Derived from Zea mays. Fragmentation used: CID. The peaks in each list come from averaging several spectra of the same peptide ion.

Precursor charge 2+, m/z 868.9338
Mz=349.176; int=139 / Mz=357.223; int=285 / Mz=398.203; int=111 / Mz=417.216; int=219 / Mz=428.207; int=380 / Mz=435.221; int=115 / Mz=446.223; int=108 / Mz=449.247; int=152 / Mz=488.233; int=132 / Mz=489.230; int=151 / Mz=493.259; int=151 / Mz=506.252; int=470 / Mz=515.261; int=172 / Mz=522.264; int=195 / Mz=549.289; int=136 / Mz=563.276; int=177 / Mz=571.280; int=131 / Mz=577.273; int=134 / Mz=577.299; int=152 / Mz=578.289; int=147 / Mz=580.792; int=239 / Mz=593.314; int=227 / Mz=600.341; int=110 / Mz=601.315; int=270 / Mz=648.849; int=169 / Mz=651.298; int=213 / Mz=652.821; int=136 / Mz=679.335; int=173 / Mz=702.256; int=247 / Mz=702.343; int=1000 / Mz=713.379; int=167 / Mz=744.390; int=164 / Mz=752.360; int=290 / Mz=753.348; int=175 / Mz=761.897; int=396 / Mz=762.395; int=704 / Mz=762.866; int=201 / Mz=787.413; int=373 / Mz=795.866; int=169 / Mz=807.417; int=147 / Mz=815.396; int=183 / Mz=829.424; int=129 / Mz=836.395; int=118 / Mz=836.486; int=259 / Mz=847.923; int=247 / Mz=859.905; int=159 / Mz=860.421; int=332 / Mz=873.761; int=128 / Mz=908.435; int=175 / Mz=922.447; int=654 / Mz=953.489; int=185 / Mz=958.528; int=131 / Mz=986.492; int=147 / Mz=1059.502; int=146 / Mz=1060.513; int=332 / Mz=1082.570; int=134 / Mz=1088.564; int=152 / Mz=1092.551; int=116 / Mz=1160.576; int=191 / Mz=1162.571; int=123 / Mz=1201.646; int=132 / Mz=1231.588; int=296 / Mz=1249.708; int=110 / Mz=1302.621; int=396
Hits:
#1 AYVTAATHGLTEFAER (prob. 99%)
Chemical formula: C77H117N21O25; Backbone bonds with an ion: 9 of 15; Order not shown by the fragments: A1-V3, G9-L10, F13-R16
Peak annotations:
417.216  b4-18
435.221  b4
488.233  b5-18
493.259  b10^2
506.252  b5
522.264  y4
577.299  b6
580.792  y10^2
651.298  y5
702.343  y13^2
752.360  y6
787.413  a8
815.396  b8
859.905  precursor-18^2
860.421  precursor-17^2
922.447  y8
1059.502  y9
1160.576  y10
1231.588  y11
1302.621  y12